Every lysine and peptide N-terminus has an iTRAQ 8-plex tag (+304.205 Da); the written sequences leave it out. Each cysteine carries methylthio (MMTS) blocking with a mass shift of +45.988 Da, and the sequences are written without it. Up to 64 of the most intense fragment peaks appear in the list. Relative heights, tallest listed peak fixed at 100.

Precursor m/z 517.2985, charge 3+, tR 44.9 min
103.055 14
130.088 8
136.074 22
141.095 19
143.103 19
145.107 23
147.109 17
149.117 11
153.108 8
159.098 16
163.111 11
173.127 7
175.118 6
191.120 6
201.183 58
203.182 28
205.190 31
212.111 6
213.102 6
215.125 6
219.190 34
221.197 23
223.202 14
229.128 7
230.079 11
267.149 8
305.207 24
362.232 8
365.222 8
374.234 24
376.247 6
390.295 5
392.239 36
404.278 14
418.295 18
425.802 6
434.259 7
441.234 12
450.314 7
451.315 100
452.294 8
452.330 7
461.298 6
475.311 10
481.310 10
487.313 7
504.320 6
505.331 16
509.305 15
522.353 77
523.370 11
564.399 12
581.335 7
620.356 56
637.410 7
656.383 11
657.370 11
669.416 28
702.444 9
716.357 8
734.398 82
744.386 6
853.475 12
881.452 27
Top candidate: SLDNFFAK
Confidence: 99%
Could also be: -
Mods: only the fixed ones
Error: -1.6 ppm
Matched intensity: 37%
Cleavages seen: 7 of 7
Source protein: Protein CDV3 homolog (CDV3, Q9UKY7)
Organism: Homo sapiens
Precursor neutral mass: 1548.874 Da
Order taken from the database: none
Fragment assignments:
392.239  b1
451.315  y1
487.313  b2-18
505.331  b2
522.353  y2
620.356  b3
669.416  y3
734.398  b4
881.452  b5

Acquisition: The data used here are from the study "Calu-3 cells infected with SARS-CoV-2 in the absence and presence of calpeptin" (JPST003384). The sample was taken from Homo sapiens. Sample conditions: strain: Calu-3; material: cells. The digesting enzyme was trypsin. The data come from TripleTOF 5600.